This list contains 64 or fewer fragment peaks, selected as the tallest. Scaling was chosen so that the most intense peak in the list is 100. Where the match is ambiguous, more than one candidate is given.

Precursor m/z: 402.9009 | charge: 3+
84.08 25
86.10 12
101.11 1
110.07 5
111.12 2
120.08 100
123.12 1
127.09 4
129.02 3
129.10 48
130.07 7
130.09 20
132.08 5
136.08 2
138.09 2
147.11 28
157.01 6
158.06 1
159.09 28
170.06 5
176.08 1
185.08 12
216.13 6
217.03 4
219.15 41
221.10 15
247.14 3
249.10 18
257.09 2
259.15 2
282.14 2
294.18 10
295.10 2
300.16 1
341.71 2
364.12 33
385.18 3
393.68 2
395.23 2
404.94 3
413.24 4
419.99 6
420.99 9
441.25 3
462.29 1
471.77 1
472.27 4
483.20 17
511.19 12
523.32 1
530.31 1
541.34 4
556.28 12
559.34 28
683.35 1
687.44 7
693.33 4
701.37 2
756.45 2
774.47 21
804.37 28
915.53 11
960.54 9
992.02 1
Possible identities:
1. FVWSKPTTIK (prob. 0.99)
Modified residues: none; Share of listed intensity explained: 60%; Neutral mass: 1205.681 Da
Interpreted peaks:
120.08: F immonium
129.10: y1-H2O
219.15: a2
159.09: W immonium
559.34: y5
147.11: y1
84.08: K-NH3 immonium
774.47: y7
130.09: y1-NH3
86.10: L/I immonium
960.54: y8
687.44: y6
216.13: internal SK
472.27: y8-NH3^2
413.24: internal PTTI
541.34: y5-H2O
247.14: b2
282.14: internal PTT-H2O
530.31: y9^2
300.16: internal PTT
471.77: y8-H2O^2
101.11: K immonium
462.29: y4

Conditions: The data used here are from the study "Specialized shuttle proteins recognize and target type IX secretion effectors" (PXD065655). The sample originates from Flavobacterium johnsoniae. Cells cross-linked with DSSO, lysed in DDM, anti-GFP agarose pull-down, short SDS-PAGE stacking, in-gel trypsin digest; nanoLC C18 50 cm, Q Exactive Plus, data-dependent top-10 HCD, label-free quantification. Conditions of this sample: strain: CJ1827 (streptomycin-resistant derivative of ATCC 17061); material: cell lysate; medium: Casitone Yeast Extract (CYE); extract: anti-GFP co-immunoprecipitation after DSSO cross-linking. Enzyme used for proteolysis: trypsin. MS/MS acquired on Q Exactive Plus. Charge deconvolution was applied to those fragments whose charge was readable.